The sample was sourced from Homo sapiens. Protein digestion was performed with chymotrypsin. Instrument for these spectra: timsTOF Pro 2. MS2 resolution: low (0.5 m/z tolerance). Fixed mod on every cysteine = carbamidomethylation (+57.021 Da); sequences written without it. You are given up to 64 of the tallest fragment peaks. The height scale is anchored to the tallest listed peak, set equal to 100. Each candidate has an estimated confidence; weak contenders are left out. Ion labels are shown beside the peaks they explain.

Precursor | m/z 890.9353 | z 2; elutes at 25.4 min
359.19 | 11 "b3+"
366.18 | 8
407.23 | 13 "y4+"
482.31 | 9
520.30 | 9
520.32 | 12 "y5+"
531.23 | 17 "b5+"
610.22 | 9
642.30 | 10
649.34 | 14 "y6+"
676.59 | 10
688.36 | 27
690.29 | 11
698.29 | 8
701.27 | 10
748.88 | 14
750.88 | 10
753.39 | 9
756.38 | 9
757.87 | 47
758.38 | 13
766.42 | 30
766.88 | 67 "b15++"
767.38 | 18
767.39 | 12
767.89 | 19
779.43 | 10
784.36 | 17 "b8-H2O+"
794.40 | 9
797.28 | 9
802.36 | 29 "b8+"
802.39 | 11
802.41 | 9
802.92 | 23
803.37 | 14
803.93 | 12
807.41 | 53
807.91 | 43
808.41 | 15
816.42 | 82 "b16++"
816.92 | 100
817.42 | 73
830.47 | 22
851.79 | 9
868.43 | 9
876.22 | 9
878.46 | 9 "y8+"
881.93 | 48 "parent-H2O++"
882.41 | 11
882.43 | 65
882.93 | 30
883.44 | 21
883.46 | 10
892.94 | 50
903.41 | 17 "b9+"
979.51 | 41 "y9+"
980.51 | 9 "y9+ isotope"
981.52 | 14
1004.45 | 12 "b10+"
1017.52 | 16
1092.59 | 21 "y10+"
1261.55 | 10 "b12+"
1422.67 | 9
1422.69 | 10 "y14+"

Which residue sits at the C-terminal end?
The residue is methionine (M).

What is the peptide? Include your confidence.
{"DKDGDGTITTKELGTVM": "confident, 99%"}